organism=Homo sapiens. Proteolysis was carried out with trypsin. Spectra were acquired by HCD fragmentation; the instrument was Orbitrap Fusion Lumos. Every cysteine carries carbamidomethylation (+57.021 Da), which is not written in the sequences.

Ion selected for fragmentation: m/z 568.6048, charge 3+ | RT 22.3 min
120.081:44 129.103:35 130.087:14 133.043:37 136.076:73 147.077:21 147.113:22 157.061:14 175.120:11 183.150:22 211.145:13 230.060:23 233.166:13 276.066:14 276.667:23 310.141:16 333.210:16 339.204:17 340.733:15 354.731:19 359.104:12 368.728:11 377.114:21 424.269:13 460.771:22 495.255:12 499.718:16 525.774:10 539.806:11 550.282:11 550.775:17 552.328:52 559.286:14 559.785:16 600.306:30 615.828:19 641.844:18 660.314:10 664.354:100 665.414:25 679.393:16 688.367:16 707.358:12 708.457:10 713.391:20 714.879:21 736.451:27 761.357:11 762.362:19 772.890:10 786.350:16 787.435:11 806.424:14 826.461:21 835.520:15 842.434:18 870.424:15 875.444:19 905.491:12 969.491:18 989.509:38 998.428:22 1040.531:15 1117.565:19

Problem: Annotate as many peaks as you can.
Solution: 120.081 (immonium F), 129.103 (y1-H2O), 130.087 (y1-NH3), 133.043 (a1), 147.113 (y1), 276.066 (b2), 339.204 (PLQ internal), 359.104 (b3-H2O), 377.114 (b3), 495.255 (y7^2+), 550.282 (y8-H2O^2+), 550.775 (y8-NH3^2+), 559.286 (y8^2+), 559.785 (y8^2+ 13C), 600.306 (y4), 615.828 (y9^2+), 664.354 (y10^2+), 713.391 (y5), 714.879 (y11^2+), 842.434 (y6), 989.509 (y7), 1117.565 (y8)

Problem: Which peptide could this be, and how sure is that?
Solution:
- CN(deam)TPLQFELCHRK	confident

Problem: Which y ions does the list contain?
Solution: y1, y4, y5, y6, y7, y8, y9, y10 and y11.